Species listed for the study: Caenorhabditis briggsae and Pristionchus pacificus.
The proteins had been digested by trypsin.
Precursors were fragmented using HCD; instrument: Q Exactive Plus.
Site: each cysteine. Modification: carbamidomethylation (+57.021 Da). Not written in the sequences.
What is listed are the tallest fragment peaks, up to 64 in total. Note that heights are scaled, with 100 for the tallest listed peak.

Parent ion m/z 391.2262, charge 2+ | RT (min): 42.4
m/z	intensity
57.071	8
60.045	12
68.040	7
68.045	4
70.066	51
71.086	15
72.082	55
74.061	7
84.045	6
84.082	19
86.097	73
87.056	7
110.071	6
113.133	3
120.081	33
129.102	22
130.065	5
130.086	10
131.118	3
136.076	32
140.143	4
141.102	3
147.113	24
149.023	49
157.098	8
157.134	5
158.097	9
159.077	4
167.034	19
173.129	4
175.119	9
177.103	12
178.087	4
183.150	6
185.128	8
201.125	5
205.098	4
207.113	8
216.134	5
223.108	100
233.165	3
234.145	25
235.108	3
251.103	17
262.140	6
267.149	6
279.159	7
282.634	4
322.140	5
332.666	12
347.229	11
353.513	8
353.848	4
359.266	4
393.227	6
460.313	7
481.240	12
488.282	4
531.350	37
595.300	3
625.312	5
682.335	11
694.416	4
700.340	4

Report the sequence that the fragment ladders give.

Neutral precursor mass: 780.438 Da, from m/z 391.2262 at charge 2+.

From a start of water plus a proton (19.018), the y ions read from the C-terminal end:
y1 147.113: +128.095 = K
y2 234.145: +87.032 = S
y3 347.229: +113.084 = L/I
y4 460.313: +113.084 = L/I
y5 531.350: +71.037 = A
y6 694.416: +163.066 = Y
From the final y ion to the whole peptide (MH+): 87.03 = S

b series, read from the N-terminus, beginning at a proton (1.007):
b2 251.103: +250.096 = a mass that would fit S + Y
b3 322.140: +71.037 = A

matched_peptide = SYAIISK; calculated_mass = 780.438 Da. Telling L from I takes more than these masses.

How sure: very strong, 99%
Fragment assignments:
  60.05 a1
  84.08 imm. K-NH3
  86.10 imm. L/I
  129.10 y1-H2O
  130.09 y1-NH3
  136.08 imm. Y
  147.11 y1
  157.13 internal-AI-CO
  173.13 internal-IS-CO
  185.13 internal-AI
  201.13 internal-IS
  207.11 internal-YA-CO
  216.13 y2-H2O
  223.11 a2
  234.15 y2
  235.11 internal-YA
  251.10 b2
  322.14 b3
  347.23 y3
  460.31 y4
  531.35 y5
  694.42 y6